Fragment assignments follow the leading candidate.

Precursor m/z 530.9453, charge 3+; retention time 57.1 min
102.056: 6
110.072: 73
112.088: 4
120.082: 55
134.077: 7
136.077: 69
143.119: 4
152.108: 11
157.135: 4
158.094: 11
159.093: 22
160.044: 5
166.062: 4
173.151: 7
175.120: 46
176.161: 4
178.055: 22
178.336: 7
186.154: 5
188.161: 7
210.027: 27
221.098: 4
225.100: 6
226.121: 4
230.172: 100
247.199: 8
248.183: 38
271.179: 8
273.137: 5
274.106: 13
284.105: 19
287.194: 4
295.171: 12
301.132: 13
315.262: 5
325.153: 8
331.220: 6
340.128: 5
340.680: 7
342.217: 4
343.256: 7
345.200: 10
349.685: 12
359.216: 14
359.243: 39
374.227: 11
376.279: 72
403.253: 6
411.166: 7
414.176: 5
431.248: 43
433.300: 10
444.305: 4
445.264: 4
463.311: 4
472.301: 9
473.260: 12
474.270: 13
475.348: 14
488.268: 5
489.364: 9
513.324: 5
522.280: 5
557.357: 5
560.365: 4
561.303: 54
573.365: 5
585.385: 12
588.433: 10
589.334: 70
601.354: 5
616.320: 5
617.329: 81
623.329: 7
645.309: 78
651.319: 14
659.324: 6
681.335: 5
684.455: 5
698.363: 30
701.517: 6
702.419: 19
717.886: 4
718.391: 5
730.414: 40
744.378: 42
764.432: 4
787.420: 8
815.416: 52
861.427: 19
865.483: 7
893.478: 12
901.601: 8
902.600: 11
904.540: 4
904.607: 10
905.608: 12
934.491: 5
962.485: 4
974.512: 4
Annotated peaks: 175.120 y1, 359.243 y3, 474.270 y4, 561.303 y5, 698.363 y6, 349.685 y6^2+, 861.427 y7, 974.512 y8, 287.194 b1, 374.227 b2, 431.248 b3, 617.329 b4, 730.414 b5, 893.478 b6, 158.094 y1-NH3, 271.179 y2-NH3, 342.217 y3-NH3, 681.335 y6-NH3, 340.680 y6-H2O^2+, 403.253 a3, 589.334 a4, 702.419 a5, 865.483 a6, 274.106 int(SDA), 340.128 int(HSD), 411.166 int(HSDA), 110.072 Imm-H, 112.088 Imm-R-NH3, 136.077 Imm-Y, 159.093 Imm-W, 230.172 tag ion
Best match: [+229.1629]-GSGWLYHSDAIR (confidence 99%)
Modifications: a TMT 6/10/11-plex tag on the N-terminus
Calculated monoisotopic mass: 1589.8153 Da
Precursor mass error: -0.8 ppm

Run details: The study's record names Homo sapiens and Rattus norvegicus. The digesting enzyme was trypsin. Instrument: Orbitrap Fusion Lumos; fragmentation: HCD.